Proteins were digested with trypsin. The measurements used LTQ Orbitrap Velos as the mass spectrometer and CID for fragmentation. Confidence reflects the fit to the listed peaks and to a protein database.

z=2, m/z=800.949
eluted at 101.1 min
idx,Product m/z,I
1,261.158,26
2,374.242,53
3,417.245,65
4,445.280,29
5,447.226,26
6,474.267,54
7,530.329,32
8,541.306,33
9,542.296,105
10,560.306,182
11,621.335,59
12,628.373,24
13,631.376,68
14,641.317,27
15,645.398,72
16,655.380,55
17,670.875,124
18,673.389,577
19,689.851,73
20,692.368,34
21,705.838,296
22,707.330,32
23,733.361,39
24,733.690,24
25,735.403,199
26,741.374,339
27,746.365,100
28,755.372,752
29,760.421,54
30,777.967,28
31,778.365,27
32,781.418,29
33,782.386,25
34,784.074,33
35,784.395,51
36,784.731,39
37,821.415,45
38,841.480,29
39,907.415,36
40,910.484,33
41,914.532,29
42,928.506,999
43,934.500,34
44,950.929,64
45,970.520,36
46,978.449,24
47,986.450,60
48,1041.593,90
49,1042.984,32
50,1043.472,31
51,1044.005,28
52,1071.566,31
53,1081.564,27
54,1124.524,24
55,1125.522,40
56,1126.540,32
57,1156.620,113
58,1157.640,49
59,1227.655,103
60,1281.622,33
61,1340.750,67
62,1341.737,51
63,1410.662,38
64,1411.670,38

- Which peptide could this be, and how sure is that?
  LFIADIPAETLREL
Probability: 0.99
Next best: nothing close

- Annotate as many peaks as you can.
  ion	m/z
y8	928.506
b6	673.389
b13^2	735.403
b5	560.306
b12^2	670.875
y10	1156.620
b5-H2O	542.296
y11	1227.655
y9	1041.593
a6	645.398
y5	631.376
b12	1340.750
y3	417.245
b6-H2O	655.380
y6	760.421
b3	374.242
b9	970.520
y4	530.329
b10	1071.566
b4	445.280
b8	841.480
b2	261.158
internal FIAD	447.226

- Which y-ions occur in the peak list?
  y3, y4, y5, y6, y8, y9, y10 and y11.